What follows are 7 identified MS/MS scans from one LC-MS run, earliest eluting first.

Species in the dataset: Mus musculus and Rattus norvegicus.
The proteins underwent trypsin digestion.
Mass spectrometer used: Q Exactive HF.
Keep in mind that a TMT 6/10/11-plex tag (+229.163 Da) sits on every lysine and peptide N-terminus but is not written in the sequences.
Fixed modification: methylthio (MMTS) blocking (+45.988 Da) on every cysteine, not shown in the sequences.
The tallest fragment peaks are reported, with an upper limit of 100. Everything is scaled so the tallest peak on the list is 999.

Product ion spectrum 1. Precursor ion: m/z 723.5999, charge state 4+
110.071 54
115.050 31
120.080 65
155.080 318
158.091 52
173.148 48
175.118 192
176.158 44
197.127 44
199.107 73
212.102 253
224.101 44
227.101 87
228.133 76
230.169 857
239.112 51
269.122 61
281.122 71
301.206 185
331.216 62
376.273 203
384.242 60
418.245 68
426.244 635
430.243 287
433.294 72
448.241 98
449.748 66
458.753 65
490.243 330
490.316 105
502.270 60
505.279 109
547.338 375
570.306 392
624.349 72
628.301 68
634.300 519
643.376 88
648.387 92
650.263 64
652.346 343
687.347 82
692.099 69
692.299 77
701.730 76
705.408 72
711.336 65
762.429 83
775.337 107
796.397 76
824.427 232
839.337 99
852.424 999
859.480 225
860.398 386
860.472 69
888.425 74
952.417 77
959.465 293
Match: TSSFAEPGGGGGGGGGGPGGSASGPGGTGGGK - probable, 90%
Error: -4.9 ppm
Explained intensity: 48%
Fragment assignments: 120.080 (imm. F); 212.102 (internal PGG); 230.169 (intact tag); 269.122 (internal PGGG); 331.216 (b1+); 376.273 (y1+); 418.245 (b2+); 430.243 (y8++); 433.294 (y2+); 449.748 (y9-H2O++); 458.753 (y9++); 490.316 (y3+); 502.270 (y10++); 505.279 (b3+); 547.338 (y4+); 624.349 (a4+); 648.387 (y5+); 652.346 (b4+); 705.408 (y6+); 762.429 (y7+); 824.427 (a6+); 852.424 (b6+); 859.480 (y8+)

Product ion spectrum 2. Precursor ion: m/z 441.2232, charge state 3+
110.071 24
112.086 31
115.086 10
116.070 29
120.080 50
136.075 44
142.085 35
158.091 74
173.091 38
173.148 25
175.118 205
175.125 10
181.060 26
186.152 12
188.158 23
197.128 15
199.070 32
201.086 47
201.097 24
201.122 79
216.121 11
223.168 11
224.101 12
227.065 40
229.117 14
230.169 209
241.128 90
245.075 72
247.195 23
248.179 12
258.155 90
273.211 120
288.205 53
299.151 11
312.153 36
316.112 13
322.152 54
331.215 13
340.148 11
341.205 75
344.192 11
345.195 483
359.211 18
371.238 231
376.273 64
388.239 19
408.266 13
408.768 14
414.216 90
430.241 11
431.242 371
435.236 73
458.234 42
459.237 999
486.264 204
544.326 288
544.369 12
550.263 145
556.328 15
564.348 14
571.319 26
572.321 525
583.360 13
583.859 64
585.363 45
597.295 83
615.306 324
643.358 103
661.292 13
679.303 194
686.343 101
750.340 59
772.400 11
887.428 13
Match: DNLAEDIM(ox)R - confident, 99%
Error: -5.2 ppm
Explained intensity: 79%
Fragment assignments: 112.086 (imm. R-NH3); 158.091 (y1-NH3+); 173.091 (internal AE-CO); 175.118 (y1+); 201.086 (internal AE); 201.122 (internal DI-CO); 227.065 (internal ED-H2O); 229.117 (internal DI); 230.169 (intact tag); 245.075 (internal ED); 258.155 (y2-CH4SO+); 316.112 (internal AED); 322.152 (y2+); 345.195 (b1+); 371.238 (y3-CH4SO+); 431.242 (a2+); 435.236 (y3+); 459.237 (b2+); 486.264 (y4-CH4SO+); 544.326 (a3+); 550.263 (y4+); 572.321 (b3+); 615.306 (y5-CH4SO+); 643.358 (b4+); 661.292 (y5-H2O+); 679.303 (y5+); 686.343 (y6-CH4SO+); 750.340 (y6+); 772.400 (b5+); 887.428 (b6+)

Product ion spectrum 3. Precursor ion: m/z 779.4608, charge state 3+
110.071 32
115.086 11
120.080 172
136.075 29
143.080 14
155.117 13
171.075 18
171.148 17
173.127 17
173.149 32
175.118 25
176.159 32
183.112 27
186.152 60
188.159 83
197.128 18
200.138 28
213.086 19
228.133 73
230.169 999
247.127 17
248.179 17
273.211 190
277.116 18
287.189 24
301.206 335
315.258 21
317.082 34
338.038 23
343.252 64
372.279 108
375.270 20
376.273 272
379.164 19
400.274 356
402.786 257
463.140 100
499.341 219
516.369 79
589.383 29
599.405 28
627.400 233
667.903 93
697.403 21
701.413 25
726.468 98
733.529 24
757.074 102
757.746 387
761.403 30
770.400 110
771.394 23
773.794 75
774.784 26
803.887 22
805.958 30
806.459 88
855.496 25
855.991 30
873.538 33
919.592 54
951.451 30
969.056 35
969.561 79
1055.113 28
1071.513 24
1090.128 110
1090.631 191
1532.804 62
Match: AVVQVFEGTSGIDAKK - confident, 99%
Error: -4.9 ppm
Explained intensity: 64%
Fragment assignments: 120.080 (imm. F); 200.138 (internal VQ-CO); 228.133 (internal VQ); 230.169 (intact tag); 273.211 (a1+); 277.116 (internal FE); 301.206 (b1+); 372.279 (a2+); 376.273 (y1+); 400.274 (b2+); 402.786 (y3++); 499.341 (b3+); 599.405 (a4+); 627.400 (b4+); 667.903 (y9++); 726.468 (b5+); 733.529 (y2+); 805.958 (y11++); 855.496 (y12++); 855.991 (y12++ 13C); 873.538 (b6+); 919.592 (y4+); 969.056 (y14++); 969.561 (y14++ 13C); 1532.804 (b13+)

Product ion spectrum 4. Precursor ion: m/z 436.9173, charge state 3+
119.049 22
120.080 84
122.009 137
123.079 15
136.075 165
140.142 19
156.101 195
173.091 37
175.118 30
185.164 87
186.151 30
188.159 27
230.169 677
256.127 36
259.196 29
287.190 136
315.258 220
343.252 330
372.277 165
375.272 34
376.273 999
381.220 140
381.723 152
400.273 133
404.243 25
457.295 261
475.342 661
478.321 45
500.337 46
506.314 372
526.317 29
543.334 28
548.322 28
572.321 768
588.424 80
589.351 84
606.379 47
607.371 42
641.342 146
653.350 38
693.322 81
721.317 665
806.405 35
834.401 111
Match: GLGDCLVK - confident, 99%
Error: -3.5 ppm
Explained intensity: 64%
Fragment assignments: 230.169 (intact tag); 259.196 (a1+); 287.190 (b1+); 372.277 (a2+); 376.273 (y1+); 400.273 (b2+); 457.295 (b3+); 475.342 (y2+); 572.321 (b4+); 588.424 (y3+); 693.322 (a5+); 721.317 (b5+); 806.405 (a6+); 834.401 (b6+)

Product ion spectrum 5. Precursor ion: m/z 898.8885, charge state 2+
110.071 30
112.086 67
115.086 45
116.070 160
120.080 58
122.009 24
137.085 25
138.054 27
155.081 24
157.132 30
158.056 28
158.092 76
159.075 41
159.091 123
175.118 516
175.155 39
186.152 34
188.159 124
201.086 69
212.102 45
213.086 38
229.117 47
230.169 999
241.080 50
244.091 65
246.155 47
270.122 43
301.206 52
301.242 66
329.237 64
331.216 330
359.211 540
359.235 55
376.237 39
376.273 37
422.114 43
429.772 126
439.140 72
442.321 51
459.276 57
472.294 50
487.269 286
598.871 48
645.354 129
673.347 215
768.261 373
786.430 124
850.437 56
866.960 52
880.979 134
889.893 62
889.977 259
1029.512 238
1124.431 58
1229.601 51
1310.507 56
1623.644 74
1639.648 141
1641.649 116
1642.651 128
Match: EQWIQDAEECDR - confident, 99%
Error: -4.7 ppm
Explained intensity: 64%
Fragment assignments: 112.086 (imm. R-NH3); 158.092 (y1-NH3+); 159.091 (imm. W); 175.118 (y1+); 201.086 (internal AE); 230.169 (intact tag); 244.091 (internal QD); 331.216 (a1+); 359.211 (b1+); 422.114 (y3-NH3+); 439.140 (y3+); 459.276 (a2+); 487.269 (b2+); 645.354 (a3+); 673.347 (b3+); 768.261 (y6+); 786.430 (b4+); 1029.512 (b6+); 1124.431 (y9+); 1229.601 (b8+); 1310.507 (y10+)

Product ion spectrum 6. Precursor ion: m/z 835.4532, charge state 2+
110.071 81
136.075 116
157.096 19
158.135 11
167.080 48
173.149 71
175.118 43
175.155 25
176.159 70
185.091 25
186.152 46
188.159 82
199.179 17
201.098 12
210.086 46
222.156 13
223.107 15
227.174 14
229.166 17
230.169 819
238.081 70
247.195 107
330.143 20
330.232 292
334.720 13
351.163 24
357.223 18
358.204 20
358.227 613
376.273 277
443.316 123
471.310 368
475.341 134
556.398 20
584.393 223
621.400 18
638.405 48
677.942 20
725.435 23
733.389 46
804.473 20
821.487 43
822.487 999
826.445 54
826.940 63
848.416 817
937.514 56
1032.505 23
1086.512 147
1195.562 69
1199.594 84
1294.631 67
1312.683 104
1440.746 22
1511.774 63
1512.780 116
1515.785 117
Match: QLICDPSYVK - confident, 99%
Error: -4.0 ppm
Explained intensity: 83%
Fragment assignments: 136.075 (imm. Y); 157.096 (internal PS-CO); 167.080 (internal PS-H2O); 185.091 (internal PS); 199.179 (internal LI-CO); 227.174 (internal LI); 230.169 (intact tag); 330.232 (a1+); 358.227 (b1+); 376.273 (y1+); 443.316 (a2+); 471.310 (b2+); 475.341 (y2+); 556.398 (a3+); 584.393 (b3+); 638.405 (y3+); 725.435 (y4+); 733.389 (b4+); 804.473 (y5-H2O+); 822.487 (y5+); 826.445 (p-H2O++); 826.940 (p-NH3++); 848.416 (b5+); 937.514 (y6+); 1032.505 (b7+); 1086.512 (y7+); 1195.562 (b8+); 1199.594 (y8+); 1294.631 (b9+); 1312.683 (y9+)

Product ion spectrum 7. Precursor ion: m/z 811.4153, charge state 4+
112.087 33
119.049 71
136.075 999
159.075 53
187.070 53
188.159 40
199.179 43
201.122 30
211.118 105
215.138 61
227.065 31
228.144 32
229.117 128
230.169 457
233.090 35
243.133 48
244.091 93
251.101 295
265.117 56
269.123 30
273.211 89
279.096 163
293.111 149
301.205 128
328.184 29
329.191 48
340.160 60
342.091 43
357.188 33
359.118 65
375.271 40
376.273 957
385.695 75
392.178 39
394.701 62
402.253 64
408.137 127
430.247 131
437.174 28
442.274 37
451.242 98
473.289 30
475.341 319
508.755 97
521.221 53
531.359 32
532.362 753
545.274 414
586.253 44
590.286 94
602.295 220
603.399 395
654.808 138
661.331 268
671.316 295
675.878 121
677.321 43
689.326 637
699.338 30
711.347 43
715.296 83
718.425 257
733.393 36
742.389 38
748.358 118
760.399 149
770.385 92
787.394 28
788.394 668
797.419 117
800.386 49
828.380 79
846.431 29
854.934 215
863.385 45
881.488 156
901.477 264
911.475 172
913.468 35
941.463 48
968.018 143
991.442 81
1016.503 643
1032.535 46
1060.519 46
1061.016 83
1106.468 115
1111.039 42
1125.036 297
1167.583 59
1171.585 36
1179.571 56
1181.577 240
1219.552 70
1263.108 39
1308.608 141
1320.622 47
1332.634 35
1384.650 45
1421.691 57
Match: AEDGSVIDYELIDQDARELYDAGVK - confident, 99%
Error: -2.3 ppm
Explained intensity: 83%
Fragment assignments: 112.087 (imm. R-NH3); 136.075 (imm. Y); 159.075 (internal DA-CO); 187.070 (internal DA); 201.122 (internal ID-CO); 215.138 (internal EL-CO); 228.144 (internal AR); 229.117 (internal ID); 230.169 (intact tag); 243.133 (internal EL); 244.091 (internal DQ); 251.101 (internal DY-CO); 265.117 (internal YE-CO); 273.211 (a1+); 279.096 (internal DY); 293.111 (internal YE); 301.205 (b1+); 328.184 (internal VID); 357.188 (internal ARE); 359.118 (internal DQD); 376.273 (y1+); 392.178 (internal IDY); 402.253 (a2+); 408.137 (internal DYE); 430.247 (b2+); 475.341 (y2+); 521.221 (internal IDYE); 532.362 (y3+); 545.274 (b3+); 602.295 (b4+); 603.399 (y4+); 661.331 (a5+); 671.316 (b5-H2O+); 675.878 (y10++); 689.326 (b5+); 718.425 (y5+); 733.393 (y11++); 760.399 (a6+); 770.385 (b6-H2O+); 788.394 (b6+); 797.419 (y12++); 854.934 (y13++); 881.488 (y6+); 901.477 (b7+); 911.475 (y14++); 968.018 (y15++); 1016.503 (b8+); 1032.535 (y16++); 1060.519 (b17++); 1061.016 (b17++ 13C); 1125.036 (b18++); 1171.585 (y18++); 1179.571 (b9+); 1181.577 (b19++); 1263.108 (b20++); 1308.608 (b10+); 1320.622 (b21++); 1384.650 (b23++); 1421.691 (b11+)